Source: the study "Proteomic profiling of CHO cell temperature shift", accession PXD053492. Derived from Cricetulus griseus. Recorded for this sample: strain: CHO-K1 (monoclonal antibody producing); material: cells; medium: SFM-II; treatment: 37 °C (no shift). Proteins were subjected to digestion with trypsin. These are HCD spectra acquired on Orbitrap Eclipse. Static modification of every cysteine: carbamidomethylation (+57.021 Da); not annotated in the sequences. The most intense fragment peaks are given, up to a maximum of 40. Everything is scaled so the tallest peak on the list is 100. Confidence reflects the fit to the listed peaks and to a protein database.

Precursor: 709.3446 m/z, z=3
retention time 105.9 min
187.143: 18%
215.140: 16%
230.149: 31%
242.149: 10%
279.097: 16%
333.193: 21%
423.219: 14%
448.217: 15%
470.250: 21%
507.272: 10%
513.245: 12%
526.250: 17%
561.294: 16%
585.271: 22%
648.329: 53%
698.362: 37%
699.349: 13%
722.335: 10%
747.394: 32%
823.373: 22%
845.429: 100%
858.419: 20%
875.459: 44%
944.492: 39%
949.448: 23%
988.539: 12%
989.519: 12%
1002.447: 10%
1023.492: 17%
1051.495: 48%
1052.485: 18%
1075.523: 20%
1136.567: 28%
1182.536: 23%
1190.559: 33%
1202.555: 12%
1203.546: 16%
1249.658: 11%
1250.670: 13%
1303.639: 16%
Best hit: TKYDVDTLDMVFLDHWK (99%)
Modifications: none | Chemical formula: C98H144N22O29S | Monoisotopic mass: 2125.0190 Da | Mass error: -3.3 ppm | Share of listed intensity explained: 60% | Bonds covered: 11 of 16 | Residues whose order the peaks leave open: T1-K2, Y3-D6, W16-K17
Explained peaks:
187.143 → internal TL-CO
215.140 → internal TL
230.149 → b2
279.097 → internal YD
333.193 → y2
423.219 → y6 2+
470.250 → y3
513.245 → internal FLDH
526.250 → b9 2+
585.271 → y4
698.362 → y5
722.335 → b6
823.373 → b7
845.429 → y6
858.419 → y14-H2O 2+
944.492 → y7
1051.495 → b9
1075.523 → y8
1182.536 → b10
1190.559 → y9
1303.639 → y10
Looks chimeric with: FPHPSQLDTLIQVSIESGR, 3+, precursor 708.71. Ions: y4 448.217, y5 561.294, y6 648.329, y7 747.394, y8 875.459, y9 988.539, b9 1023.492, b10 1136.567, b11 1249.658